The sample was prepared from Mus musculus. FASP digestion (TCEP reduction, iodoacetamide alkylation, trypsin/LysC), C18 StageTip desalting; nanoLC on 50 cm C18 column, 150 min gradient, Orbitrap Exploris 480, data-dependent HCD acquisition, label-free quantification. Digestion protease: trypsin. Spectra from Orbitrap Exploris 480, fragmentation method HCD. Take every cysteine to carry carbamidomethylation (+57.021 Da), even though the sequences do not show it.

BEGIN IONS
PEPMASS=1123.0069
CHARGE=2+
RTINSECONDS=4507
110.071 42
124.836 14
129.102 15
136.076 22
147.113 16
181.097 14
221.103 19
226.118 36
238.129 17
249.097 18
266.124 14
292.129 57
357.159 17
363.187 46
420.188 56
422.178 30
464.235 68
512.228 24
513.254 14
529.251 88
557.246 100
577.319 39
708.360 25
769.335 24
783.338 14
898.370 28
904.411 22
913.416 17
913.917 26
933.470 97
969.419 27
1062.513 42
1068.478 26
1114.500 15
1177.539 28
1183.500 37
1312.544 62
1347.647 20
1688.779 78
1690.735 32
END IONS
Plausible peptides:
1) YQQHPEDAVDEPQMLTSEK, 0.99
Modifications: none
Precursor mass error: -0.5 ppm
Explained intensity: 86%
Bonds covered: 13 of 18
Protein match: DNA (cytosine-5)-methyltransferase 1 (Dnmt1, P13864)
Position in protein: 373-391
Observed mass: 2243.999 Da
Order taken from the database: Y1-Q2, P5-E6, A8-V9, P12-Q13, S17-E18
Assignments: imm. H (110.071), y1-H2O (129.102), imm. Y (136.076), y1 (147.113), internal PQ (226.118), internal QH-CO (238.129), internal QH (266.124), b2 (292.129), internal PQM (357.159), y3 (363.187), b3 (420.188), y4 (464.235), a4 (529.251), b4 (557.246), y5 (577.319), y6 (708.360), b13²⁺ (769.335), b6 (783.338), b7 (898.370), y16-H2O²⁺ (904.411), y16²⁺ (913.416), y16²⁺ 13C (913.917), y8 (933.470), y9 (1062.513), b9 (1068.478), precursor-NH3²⁺ (1114.500), y10 (1177.539), b10 (1183.500), b11 (1312.544), y12 (1347.647), y15 (1688.779)